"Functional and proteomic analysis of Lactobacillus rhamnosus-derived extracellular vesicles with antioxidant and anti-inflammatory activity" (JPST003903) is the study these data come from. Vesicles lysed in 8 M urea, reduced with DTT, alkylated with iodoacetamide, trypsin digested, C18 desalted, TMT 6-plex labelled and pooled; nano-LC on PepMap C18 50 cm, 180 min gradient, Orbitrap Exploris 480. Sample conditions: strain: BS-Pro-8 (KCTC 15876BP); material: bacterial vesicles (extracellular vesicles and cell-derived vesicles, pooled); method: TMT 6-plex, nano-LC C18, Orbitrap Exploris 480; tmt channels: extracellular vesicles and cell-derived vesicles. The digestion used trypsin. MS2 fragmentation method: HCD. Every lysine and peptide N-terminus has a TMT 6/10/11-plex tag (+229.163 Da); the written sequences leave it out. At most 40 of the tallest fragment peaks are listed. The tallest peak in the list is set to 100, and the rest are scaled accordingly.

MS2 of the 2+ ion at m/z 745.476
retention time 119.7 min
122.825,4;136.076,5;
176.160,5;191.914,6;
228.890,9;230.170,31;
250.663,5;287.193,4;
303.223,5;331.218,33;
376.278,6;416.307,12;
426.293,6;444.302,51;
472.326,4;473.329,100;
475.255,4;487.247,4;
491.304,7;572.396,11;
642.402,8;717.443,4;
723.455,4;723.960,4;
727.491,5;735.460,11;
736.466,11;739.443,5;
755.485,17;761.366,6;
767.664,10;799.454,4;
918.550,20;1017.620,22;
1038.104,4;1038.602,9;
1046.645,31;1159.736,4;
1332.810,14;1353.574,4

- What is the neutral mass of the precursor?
  Multiplying (m/z − 1.00728) by 2 gives a neutral mass of 1488.937 Da.

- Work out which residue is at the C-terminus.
  K = lysine.

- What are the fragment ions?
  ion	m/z
imm. Y	136.076
tag ion	230.170
a1+	303.223
b1+	331.218
y1+	376.278
a2+	416.307
b2-H2O+	426.293
b2+	444.302
y2+	473.329
int. PTIY	475.255
y3+	572.396
b4+	642.402
a5+	727.491
y4+	735.460
precursor-H2O++	736.466
b5+	755.485
b6+	918.550
b7+	1017.620
y7+	1046.645
y8+	1159.736

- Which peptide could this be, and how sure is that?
  * TLPTIYVPK | firm, 99%

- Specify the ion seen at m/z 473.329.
  Ion: y2+. m/z: 473.329. Corresponds to the last 2 residues (PK), charge 1+.